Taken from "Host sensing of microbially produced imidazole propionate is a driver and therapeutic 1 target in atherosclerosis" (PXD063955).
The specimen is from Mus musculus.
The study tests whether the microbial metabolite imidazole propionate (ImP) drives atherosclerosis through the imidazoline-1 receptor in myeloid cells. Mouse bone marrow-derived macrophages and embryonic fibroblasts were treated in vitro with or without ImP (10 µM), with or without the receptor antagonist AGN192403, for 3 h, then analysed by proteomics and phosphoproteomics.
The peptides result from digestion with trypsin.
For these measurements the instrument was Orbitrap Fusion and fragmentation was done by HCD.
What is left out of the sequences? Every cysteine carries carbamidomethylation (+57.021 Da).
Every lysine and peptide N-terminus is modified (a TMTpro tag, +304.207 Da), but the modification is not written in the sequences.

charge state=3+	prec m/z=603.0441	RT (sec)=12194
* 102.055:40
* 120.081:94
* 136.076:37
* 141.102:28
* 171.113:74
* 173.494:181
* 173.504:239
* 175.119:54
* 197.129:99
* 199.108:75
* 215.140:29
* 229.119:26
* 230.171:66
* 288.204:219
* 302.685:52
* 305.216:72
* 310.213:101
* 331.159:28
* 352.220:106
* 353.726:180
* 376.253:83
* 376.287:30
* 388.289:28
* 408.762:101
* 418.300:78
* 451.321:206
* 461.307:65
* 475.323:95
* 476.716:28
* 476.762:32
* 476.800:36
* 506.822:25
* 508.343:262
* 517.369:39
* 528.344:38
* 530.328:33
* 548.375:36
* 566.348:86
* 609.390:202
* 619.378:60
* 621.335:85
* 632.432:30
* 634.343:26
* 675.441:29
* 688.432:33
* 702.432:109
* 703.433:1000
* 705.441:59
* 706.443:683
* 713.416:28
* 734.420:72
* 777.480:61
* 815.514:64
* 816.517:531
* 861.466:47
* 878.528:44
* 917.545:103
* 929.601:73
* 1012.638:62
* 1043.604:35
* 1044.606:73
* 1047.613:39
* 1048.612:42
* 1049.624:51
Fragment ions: 703.433 b4, 706.443 y4, 816.517 b5, 508.343 y2, 451.321 y1, 609.390 y3, 353.726 y4^2, 197.129 int LT-H2O, 475.323 b2, 376.253 b1, 199.108 int PT, 171.113 int PT-CO, 929.601 b6, 305.216 tag ion, 1012.638 b7-H2O, 777.480 y5, 878.528 y6, 102.055 Imm-E, 688.432 y4-H2O, 215.140 int LT, 675.441 a4, 229.119 int VE
Proposed sequence: AVEVLLTAPTGK (0.99)
Molecular formula: C70[13C]14H145N15[15N]4O23
Monoisotopic mass: 1806.1112 Da
Error: -0.4 ppm
Share of listed intensity explained: 59%
Cleavages seen: 10 of 11
Protein: DNA helicase B (Helb, Q6NVF4)
Species: Mus musculus